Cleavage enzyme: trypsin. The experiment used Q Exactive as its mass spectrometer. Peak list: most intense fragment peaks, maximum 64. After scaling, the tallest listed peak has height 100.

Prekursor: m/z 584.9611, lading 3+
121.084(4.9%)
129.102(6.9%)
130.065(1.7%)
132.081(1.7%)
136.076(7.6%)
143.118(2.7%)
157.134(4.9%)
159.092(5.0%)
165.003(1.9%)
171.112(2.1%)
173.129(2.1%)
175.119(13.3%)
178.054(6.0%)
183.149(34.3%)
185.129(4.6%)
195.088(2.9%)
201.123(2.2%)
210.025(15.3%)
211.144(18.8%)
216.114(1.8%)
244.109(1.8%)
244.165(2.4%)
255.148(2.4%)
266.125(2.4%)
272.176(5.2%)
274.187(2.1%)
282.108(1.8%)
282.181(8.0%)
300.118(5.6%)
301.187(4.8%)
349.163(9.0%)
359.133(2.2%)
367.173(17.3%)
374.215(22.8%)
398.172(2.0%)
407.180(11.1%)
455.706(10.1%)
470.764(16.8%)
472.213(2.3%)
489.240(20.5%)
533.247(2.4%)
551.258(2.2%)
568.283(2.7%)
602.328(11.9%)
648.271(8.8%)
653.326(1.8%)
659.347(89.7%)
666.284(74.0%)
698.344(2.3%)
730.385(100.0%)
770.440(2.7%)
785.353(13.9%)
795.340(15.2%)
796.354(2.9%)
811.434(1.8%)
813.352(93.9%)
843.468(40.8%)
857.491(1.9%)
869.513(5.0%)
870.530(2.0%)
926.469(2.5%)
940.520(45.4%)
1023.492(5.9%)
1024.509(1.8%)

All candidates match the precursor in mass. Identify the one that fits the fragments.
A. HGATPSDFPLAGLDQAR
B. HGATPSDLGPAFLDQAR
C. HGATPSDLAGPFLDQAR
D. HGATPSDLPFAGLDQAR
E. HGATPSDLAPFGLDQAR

A (HGATPSDFPLAGLDQAR). b and y ions that find a matching peak: 18 for A, 9 for B, 9 for C, 12 for D and 10 for E.

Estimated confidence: firm, 99%
Fragment annotation: int. GL-CO at 143.12 | int. LA-CO at 157.13 | int. GL at 171.11 | y1 at 175.12 | int. PL-CO at 183.15 | int. LA at 185.13 | b2 at 195.09 | int. PL at 211.14 | b3 at 266.13 | int. PSD-H2O at 282.11 | int. PLA at 282.18 | int. PSD at 300.12 | b4-H2O at 349.16 | b4 at 367.17 | y3 at 374.22 | b8-H2O^2 at 398.17 | b8^2 at 407.18 | b9^2 at 455.71 | y9^2 at 470.76 | y4-NH3 at 472.21 | y4 at 489.24 | b6-H2O at 533.25 | b6 at 551.26 | y5 at 602.33 | b7-H2O at 648.27 | y6 at 659.35 | b7 at 666.28 | y7 at 730.39 | a8 at 785.35 | b8-H2O at 795.34 | b8 at 813.35 | y8 at 843.47 | y9 at 940.52 | b10 at 1023.49